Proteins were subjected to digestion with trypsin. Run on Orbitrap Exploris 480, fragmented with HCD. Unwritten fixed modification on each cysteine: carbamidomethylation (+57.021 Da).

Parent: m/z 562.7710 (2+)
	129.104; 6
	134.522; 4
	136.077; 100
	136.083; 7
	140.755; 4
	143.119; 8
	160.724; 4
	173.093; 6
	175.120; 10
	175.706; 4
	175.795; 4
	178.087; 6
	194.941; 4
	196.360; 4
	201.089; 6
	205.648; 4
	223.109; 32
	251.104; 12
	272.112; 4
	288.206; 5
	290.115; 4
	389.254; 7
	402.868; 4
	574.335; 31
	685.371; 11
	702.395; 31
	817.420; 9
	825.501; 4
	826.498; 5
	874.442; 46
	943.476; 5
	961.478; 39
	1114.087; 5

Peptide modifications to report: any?
None.

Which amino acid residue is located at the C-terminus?
Arginine [R].

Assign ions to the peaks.
- y1, 175.120
- y2, 288.206
- y3, 389.254
- y5, 574.335
- y6, 702.395
- y7, 817.420
- y8, 874.442
- y9, 961.478
- b2, 251.104
- y6-NH3, 685.371
- b3-H2O, 290.115
- a2, 223.109
- imm. Y, 136.077

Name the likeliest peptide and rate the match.
YSGDQGQTIR (prob. 99%)

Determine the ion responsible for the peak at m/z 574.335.
Peak m/z 574.335 -> y5: the last 5 residues (GQTIR), charge 1+.

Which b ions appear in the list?
b2.

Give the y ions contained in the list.
y1, y2, y3, y5, y6, y7, y8 and y9.

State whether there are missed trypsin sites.
No missed cleavages.